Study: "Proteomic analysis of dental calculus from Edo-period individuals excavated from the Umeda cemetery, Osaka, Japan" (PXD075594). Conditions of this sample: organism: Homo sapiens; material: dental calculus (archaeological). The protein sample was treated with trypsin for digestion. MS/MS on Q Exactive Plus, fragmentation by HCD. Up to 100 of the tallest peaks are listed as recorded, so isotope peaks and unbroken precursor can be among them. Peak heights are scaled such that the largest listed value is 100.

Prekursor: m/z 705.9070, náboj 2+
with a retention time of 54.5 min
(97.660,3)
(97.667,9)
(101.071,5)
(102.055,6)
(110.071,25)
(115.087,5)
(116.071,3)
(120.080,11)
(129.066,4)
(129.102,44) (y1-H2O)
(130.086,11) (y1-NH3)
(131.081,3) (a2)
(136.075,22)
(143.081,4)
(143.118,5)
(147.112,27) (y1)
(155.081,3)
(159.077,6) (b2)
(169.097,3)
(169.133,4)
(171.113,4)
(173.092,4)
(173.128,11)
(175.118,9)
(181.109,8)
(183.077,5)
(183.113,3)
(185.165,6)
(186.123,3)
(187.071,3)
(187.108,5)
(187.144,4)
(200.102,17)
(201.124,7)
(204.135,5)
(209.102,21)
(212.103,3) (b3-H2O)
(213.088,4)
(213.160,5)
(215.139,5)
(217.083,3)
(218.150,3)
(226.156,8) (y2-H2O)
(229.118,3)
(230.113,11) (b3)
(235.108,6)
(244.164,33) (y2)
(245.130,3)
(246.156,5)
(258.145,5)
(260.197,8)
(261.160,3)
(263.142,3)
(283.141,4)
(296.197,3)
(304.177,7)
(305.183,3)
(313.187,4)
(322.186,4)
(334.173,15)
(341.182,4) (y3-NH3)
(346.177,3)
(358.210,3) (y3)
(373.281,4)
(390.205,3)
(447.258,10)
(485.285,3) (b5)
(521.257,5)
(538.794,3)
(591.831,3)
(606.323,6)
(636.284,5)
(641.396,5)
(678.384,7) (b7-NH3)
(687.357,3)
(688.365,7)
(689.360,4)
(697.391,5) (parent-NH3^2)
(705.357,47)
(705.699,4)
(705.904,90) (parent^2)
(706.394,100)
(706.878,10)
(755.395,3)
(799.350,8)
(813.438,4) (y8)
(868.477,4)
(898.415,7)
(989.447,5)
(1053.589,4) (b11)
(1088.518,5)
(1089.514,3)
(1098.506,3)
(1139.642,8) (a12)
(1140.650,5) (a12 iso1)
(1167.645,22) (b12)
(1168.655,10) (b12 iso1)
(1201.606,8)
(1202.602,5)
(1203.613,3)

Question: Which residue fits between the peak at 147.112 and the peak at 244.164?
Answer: The difference is 97.052, which corresponds to proline (P), residue mass 97.053.

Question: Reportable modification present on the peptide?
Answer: No reportable modification.

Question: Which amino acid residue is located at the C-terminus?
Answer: That is lysine (K).

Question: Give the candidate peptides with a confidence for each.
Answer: SAAVRIPITGSNPK
Estimated probability: 99%

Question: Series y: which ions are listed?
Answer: y1, y2, y3 and y8.

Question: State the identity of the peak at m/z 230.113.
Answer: m/z 230.113, ion b3, the first 3 residues (SAA), charge 1+.

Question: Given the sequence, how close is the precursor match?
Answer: m/z (calc) = 705.9068; error = +0.3 ppm.